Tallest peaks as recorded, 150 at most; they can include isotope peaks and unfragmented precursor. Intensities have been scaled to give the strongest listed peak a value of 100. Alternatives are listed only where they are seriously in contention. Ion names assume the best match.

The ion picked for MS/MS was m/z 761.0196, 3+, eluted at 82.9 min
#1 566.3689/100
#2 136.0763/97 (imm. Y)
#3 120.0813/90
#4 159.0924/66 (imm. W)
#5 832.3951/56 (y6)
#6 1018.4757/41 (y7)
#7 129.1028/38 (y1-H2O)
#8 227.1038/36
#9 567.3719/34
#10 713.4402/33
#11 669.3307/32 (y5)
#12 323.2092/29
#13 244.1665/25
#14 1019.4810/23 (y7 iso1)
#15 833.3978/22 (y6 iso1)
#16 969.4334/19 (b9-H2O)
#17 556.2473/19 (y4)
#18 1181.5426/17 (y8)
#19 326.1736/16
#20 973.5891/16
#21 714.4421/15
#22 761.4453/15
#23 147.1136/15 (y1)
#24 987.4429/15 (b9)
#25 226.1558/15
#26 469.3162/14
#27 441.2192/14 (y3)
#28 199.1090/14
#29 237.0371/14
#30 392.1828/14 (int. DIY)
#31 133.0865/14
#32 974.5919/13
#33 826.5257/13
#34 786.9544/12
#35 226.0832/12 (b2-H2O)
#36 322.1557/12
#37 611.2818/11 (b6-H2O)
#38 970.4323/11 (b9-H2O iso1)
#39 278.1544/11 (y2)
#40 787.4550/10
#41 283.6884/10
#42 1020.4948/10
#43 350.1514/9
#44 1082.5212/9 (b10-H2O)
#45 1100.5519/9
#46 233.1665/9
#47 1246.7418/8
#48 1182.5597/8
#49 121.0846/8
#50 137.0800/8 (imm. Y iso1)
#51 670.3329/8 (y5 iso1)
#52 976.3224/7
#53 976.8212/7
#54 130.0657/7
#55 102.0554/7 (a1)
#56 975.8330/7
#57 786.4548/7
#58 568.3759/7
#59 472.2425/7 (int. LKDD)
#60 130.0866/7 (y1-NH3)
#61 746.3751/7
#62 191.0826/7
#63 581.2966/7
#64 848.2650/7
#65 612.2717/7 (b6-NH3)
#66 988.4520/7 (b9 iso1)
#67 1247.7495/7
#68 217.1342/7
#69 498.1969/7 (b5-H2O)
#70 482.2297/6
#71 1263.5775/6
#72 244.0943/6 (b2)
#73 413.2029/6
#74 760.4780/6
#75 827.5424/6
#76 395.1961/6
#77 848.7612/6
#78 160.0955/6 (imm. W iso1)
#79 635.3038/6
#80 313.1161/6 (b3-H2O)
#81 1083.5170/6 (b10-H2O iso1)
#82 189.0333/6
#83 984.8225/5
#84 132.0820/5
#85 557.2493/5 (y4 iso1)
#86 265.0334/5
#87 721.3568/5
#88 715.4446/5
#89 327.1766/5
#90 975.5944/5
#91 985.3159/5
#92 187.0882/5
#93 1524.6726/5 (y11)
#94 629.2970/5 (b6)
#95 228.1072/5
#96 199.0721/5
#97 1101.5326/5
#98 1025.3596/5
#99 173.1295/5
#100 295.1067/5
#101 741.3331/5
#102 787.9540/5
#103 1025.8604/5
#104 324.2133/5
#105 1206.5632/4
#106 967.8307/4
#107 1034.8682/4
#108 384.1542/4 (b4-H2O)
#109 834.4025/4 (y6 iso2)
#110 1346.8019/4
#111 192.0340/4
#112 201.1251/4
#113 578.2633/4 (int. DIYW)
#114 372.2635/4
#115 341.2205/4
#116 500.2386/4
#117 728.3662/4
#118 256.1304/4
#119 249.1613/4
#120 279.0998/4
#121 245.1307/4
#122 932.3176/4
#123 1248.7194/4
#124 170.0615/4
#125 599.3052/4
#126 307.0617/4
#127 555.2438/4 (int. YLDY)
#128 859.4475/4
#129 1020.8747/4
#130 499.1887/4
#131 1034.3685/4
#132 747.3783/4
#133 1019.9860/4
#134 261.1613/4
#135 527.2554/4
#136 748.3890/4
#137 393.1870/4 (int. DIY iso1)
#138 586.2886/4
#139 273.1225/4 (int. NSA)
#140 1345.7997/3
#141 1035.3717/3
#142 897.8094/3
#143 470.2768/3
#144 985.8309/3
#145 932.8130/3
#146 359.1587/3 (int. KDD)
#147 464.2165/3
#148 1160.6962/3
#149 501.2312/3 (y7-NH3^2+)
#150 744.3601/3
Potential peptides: {"ENSANLKDDIYWYLDYMK": "secure"}
Mods: none; Calculated monoisotopic mass: 2280.0409 Da; Error: -1.7 ppm; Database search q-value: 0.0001; Observed mass: 2280.037 Da; Order not fixed by the main ion series: E1-N2, S3-L6

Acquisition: The biological source of the sample is Saccharomyces cerevisiae. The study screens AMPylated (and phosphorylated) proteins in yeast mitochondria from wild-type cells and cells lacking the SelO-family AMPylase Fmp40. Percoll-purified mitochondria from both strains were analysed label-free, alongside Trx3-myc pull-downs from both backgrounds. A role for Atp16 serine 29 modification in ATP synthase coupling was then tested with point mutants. Experimental condition: material: mitochondria; method: Orbitrap Exploris 480, DDA positive mode. Protein digestion was performed with trypsin.